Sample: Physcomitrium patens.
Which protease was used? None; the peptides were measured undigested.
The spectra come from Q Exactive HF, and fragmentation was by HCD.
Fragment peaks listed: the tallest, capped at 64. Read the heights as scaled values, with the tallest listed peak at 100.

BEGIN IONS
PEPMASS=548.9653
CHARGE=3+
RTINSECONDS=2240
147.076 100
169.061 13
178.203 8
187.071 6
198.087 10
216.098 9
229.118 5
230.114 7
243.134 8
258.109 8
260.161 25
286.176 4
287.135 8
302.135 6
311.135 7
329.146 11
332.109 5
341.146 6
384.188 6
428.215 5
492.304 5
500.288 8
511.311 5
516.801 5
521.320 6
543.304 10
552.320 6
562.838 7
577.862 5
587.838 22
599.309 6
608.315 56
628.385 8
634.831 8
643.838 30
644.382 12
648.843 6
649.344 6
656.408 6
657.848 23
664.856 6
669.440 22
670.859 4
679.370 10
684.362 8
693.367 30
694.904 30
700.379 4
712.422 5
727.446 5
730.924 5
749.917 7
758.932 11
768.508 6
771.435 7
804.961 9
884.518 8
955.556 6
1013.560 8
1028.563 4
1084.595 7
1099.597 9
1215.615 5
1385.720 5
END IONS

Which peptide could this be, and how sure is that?
GSAAKKIDLESDVALQ
Assignment confidence: almost certain

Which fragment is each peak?
147.076 is y1, 260.161 is y2, 216.098 is b3, 287.135 is b4, 656.408 is b7, 771.435 is b8, 884.518 is b9, 1013.560 is b10, 1215.615 is b12, 608.315 is b12^2, 657.848 is b13^2, 1385.720 is b14, 693.367 is b14^2, 243.134 is y2-17, 198.087 is b3-18, 599.309 is b12-18^2, 648.843 is b13-18^2, 684.362 is b14-18^2, 229.118 is int(ID), 230.114 is int(SAA), 302.135 is int(SDV), 332.109 is int(ESD), 649.344 is b13-18^2+i